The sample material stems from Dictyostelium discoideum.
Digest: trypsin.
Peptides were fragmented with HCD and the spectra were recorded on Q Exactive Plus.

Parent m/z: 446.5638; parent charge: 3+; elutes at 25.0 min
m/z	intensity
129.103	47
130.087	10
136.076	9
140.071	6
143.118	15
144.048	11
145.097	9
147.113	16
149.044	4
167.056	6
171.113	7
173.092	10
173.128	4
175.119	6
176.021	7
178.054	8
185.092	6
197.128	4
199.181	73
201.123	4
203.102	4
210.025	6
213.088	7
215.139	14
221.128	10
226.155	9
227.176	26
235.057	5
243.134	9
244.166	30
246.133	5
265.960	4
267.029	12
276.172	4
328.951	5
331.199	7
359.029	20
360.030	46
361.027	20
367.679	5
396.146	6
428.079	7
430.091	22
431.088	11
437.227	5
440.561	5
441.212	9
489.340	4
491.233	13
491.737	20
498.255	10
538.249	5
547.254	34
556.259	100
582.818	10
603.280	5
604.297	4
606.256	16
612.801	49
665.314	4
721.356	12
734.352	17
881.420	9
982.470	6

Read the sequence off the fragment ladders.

With a charge of 3+, the precursor at m/z 446.5638 amounts to 1336.670 Da as a neutral molecule.

y series, reading in from the C-terminus, initial value water plus a proton (19.018):
y1 147.113: +128.095 = K
y2 244.166: +97.053 = P
y3 331.199: +87.033 = S
y4 491.233: +160.034 = C(+57.02)
y5 606.256: +115.023 = D
y6 734.352: +128.096 = K
y7 881.420: +147.068 = F
y8 982.470: +101.050 = T
From the end of the y ladder to the whole peptide (MH+): 355.21 = residues not identified by this step

So far the sequence reads [gap 355.21]TFKDC[+57.0215]SPK, with masses in place of the unread parts.

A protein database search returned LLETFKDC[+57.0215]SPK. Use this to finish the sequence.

355.21: LLE, 355.211 by calculation
Its calculated mass is 1336.670 Da, and the precursor gives 1336.670.

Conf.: confident
Interpreted peaks:
ion	m/z
y1	147.113
y2	244.166
y3	331.199
y4	491.233
y5	606.256
y6	734.352
y6++	367.679
y7	881.420
y7++	441.212
y8	982.470
y8++	491.737
y9++	556.259
y10++	612.801
b2	227.176
y1-H2O	129.103
y1-NH3	130.087
y2-H2O	226.155
y9-H2O++	547.254
a2	199.181
precursor-H2O+++	440.561
int SP	185.092
int LE-CO	215.139
int LE	243.134
int FK	276.172